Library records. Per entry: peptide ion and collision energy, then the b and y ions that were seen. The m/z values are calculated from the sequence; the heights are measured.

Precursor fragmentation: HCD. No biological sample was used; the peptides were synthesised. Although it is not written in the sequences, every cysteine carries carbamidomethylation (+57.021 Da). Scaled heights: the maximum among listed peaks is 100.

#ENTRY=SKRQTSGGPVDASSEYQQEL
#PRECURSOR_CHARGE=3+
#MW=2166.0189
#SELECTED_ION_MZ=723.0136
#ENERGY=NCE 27
m/z	int %	Annotation
132.102	23.0	y1
216.134	2.0	b2
261.145	8.0	y2
372.235	2.0	b3
389.203	8.0	y3
401.712	3.0	b8^2
450.238	6.0	b9^2
499.773	14.0	b10^2
517.262	1.0	y4
557.286	25.0	b11^2
592.805	13.0	b12^2
601.342	3.0	b5
636.321	22.0	b13^2
679.837	14.0	b14^2
680.325	8.0	y5
688.374	2.0	b6
744.358	100.0	b15^2
802.417	8.0	b8
825.890	45.0	b16^2
889.919	49.0	b17^2
953.948	29.0	b18^2
998.538	7.0	b10
1018.469	13.0	b19^2
1113.565	9.0	b11
1184.602	3.0	b12
1271.634	2.0	b13
1487.708	2.0	b15
1650.772	2.0	b16

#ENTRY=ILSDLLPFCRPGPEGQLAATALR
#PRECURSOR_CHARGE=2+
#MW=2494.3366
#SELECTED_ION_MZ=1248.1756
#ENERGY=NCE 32
m/z	int %	Annotation
175.119	20.0	y1
227.175	5.0	b2
288.203	2.0	y2
359.240	3.0	y3
429.234	21.0	b4
460.288	3.0	y4
531.325	3.0	y5
542.318	17.0	b5
602.362	3.0	y6
655.403	5.0	b6
715.446	1.0	y7
718.902	4.0	y14^2
798.917	2.0	y15^2
900.526	25.0	y9
920.978	9.0	y17^2
977.520	6.0	y18^2
1034.062	100.0	y19^2
1091.576	3.0	y20^2
1135.092	2.0	y21^2
1183.643	1.0	y12
1215.655	10.0	b10
1280.696	26.0	y13
1369.730	2.0	b12
1595.825	8.0	b14
1596.828	8.0	y15
1780.905	3.0	b16

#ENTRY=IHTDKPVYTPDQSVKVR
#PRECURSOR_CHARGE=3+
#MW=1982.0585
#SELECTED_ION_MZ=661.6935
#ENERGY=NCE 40
m/z	int %	Annotation
175.119	34.0	y1
251.150	100.0	b2
274.187	11.0	y2
294.695	2.0	y5^2
346.690	2.0	b6^2
352.198	14.0	b3
358.724	2.0	y6^2
396.224	1.0	b7^2
402.282	19.0	y3
416.238	5.0	y7^2
464.764	23.0	y8^2
467.225	9.0	b4
501.351	15.0	y4
515.288	3.0	y9^2
588.383	28.0	y5
595.320	7.0	b5
692.373	2.0	b6
716.441	69.0	y6
791.441	3.0	b7
831.468	35.0	y7
928.521	92.0	y8
954.504	1.0	b8
1029.569	16.0	y9
1192.632	16.0	y10
1291.700	4.0	y11
1388.753	10.0	y12

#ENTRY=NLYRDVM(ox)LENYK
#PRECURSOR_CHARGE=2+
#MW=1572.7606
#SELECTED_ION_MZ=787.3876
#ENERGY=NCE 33
m/z	int %	Annotation
147.113	68.0	y1
228.134	28.0	b2
310.176	100.0	y2
381.201	6.0	b6^2
391.198	10.0	b3
407.194	27.0	y6^2
424.219	68.0	y3
454.718	29.0	b7^2
511.260	9.0	b8^2
547.299	13.0	b4
553.262	23.0	y4
575.782	6.0	b9^2
592.292	5.0	y9^2
632.803	4.0	b10^2
662.326	33.0	b5
666.346	15.0	y5
673.824	4.0	y10^2
714.335	13.0	b11^2
730.366	3.0	y11^2
761.394	42.0	b6
813.381	5.0	y6
908.429	49.0	b7
912.450	8.0	y7
1021.514	25.0	b8
1027.476	7.0	y8
1150.556	56.0	b9
1183.578	9.0	y9
1264.599	58.0	b10
1346.641	7.0	y10
1427.662	13.0	b11

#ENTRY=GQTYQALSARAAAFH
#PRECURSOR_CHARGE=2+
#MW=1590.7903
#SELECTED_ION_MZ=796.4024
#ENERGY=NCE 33
m/z	int %	Annotation
156.077	100.0	y1
186.087	39.0	b2
287.135	31.0	b3
303.145	23.0	y2
374.182	8.0	y3
445.219	4.0	y4
450.198	4.0	b4
507.778	2.0	y10^2
516.257	3.0	y5
571.807	6.0	y11^2
578.257	1.0	b5
649.294	3.0	b6
653.339	9.0	y12^2
672.358	6.0	y6
703.862	10.0	y13^2
743.395	9.0	y7
830.427	32.0	y8
943.511	28.0	y9
1014.548	43.0	y10
1076.548	3.0	b10
1142.607	28.0	y11
1147.585	1.0	b11
1218.623	4.0	b12
1289.660	10.0	b13
1305.670	12.0	y12
1406.718	10.0	y13
1436.728	18.0	b14